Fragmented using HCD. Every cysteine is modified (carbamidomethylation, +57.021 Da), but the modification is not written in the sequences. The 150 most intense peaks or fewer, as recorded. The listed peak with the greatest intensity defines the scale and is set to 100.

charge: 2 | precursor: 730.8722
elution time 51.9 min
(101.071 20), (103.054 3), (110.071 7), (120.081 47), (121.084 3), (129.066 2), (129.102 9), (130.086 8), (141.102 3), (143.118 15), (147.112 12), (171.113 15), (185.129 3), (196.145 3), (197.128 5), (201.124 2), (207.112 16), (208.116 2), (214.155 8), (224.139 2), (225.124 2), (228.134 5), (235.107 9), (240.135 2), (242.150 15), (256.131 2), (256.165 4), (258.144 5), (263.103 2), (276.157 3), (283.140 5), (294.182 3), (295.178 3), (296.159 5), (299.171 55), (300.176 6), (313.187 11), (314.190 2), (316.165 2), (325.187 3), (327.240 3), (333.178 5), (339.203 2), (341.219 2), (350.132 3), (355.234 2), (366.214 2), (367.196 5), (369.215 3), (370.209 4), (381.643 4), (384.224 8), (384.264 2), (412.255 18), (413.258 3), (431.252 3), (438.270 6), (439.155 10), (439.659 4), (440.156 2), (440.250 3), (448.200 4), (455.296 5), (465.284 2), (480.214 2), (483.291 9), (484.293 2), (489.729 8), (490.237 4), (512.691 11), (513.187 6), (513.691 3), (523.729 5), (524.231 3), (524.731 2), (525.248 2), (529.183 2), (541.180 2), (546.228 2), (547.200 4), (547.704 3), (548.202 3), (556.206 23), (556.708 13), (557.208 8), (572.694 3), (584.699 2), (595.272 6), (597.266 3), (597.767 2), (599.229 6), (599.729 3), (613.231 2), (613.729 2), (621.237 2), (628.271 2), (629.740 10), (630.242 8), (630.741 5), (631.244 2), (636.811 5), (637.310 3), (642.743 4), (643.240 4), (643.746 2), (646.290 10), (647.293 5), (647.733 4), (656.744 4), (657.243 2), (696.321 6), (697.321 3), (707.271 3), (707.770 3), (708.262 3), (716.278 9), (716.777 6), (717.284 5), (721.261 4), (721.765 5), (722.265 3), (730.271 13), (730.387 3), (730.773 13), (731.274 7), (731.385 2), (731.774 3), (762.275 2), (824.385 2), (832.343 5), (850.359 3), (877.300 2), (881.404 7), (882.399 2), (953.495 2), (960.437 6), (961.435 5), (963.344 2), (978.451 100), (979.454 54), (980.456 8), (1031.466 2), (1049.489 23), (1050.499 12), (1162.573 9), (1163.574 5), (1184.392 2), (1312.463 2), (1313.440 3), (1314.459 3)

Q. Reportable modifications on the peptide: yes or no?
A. No, nothing to report.

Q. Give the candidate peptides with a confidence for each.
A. AVQLAPGQTFDGEK
P(correct): 0.99

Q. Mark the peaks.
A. 101.071 imm Q, 120.081 imm F, 121.084 imm F isotope, 129.102 y1-H2O, 130.086 y1-NH3, 143.118 a2, 147.112 y1, 171.113 b2, 185.129 LA internal, 214.155 QL-CO internal, 228.134 VQ internal, 235.107 FD-CO internal, 242.150 QL internal, 258.144 y2-H2O, 263.103 FD internal, 276.157 y2, 283.140 PGQ internal, 299.171 b3, 300.176 b3 isotope, 313.187 QLA internal, 314.190 QLA internal isotope, 333.178 y3, 339.203 LAPG internal, 341.219 VQL internal, 412.255 b4, 413.258 b4 isotope, 448.200 y4, 455.296 a5, 465.284 b5-H2O, 483.291 b5, 484.293 b5 isotope, 489.729 y9^2, 525.248 y10^2, 595.272 y5, 636.811 y12-H2O^2, 637.310 y12-H2O^2 isotope, 696.321 y6, 697.321 y6 isotope, 824.385 y7, 881.404 y8, 960.437 y9-H2O, 961.435 y9-H2O isotope, 978.451 y9, 979.454 y9 isotope, 980.456 y9 2nd isotope, 1049.489 y10, 1050.499 y10 isotope, 1162.573 y11, 1163.574 y11 isotope

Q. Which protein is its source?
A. Long-chain fatty acid transport protein 5 (SLC27A5, Q9Y2P5), residues 598 to 611.

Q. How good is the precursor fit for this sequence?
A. The m/z calculates to 730.8726, so the error is -0.6 ppm.

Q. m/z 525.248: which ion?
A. You are looking at y10^2 at m/z 525.248, which corresponds to the last 10 residues (APGQTFDGEK), charge 2+.

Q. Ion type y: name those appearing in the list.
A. y1, y2, y3, y4, y5, y6, y7, y8, y9, y10 and y11.